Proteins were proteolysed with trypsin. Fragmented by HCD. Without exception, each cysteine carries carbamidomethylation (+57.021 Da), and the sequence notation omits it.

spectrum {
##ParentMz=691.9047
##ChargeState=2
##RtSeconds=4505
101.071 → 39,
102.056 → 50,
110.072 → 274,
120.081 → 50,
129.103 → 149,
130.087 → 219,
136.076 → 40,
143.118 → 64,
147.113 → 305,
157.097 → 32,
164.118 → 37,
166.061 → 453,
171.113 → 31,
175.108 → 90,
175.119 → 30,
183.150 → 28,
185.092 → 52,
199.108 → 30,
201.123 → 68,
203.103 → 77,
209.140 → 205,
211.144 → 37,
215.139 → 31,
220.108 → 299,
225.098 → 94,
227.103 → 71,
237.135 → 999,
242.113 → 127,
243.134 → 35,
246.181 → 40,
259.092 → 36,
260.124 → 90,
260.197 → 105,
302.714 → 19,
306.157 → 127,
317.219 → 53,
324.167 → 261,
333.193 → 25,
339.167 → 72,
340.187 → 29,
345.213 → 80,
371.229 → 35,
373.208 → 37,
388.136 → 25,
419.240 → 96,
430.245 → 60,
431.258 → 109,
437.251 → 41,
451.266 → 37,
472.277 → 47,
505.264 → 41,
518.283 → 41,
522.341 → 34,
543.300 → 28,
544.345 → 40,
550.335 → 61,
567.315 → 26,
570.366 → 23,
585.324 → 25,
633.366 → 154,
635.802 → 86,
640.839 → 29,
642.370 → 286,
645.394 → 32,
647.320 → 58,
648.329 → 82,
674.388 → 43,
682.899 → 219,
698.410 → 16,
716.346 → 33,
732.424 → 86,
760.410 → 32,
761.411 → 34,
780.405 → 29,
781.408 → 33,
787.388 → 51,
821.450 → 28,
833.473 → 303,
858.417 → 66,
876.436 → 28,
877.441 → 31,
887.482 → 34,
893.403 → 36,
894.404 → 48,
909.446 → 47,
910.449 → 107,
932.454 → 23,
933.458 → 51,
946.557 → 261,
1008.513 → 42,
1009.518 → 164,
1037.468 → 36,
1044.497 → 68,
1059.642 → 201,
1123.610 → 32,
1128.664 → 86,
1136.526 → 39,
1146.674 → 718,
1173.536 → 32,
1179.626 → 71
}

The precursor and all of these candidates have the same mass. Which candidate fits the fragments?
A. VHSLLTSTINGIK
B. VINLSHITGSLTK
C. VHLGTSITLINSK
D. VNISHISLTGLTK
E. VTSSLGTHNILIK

Choice A, VHSLLTSTINGIK. How many b and y ions does each candidate match? 17 for A, 2 for B, 4 for C, 2 for D and 5 for E.

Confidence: very high
Peak labels: 147.113 (y_1) | 260.197 (y_2) | 317.219 (y_3) | 431.258 (y_4) | 544.345 (y_5) | 645.394 (y_6) | 732.424 (y_7) | 833.473 (y_8) | 946.557 (y_9) | 1059.642 (y_10) | 1146.674 (y_11) | 642.370 (y_12(2+)) | 237.135 (b_2) | 324.167 (b_3) | 437.251 (b_4) | 550.335 (b_5) | 1123.610 (b_11) | 129.103 (y_1-18) | 130.087 (y_1-17) | 1128.664 (y_11-18) | 306.157 (b_3-18) | 419.240 (b_4-18) | 633.366 (b_6-18) | 821.450 (b_8-18) | 209.140 (a_2) | 522.341 (a_5) | 682.899 (parent-18(2+)) | 143.118 (internal GI-28) | 171.113 (internal GI) | 201.123 (internal SL) | 215.139 (internal LT) | 225.098 (internal HS) | 451.266 (internal HSLL) | 110.072 (imm. H)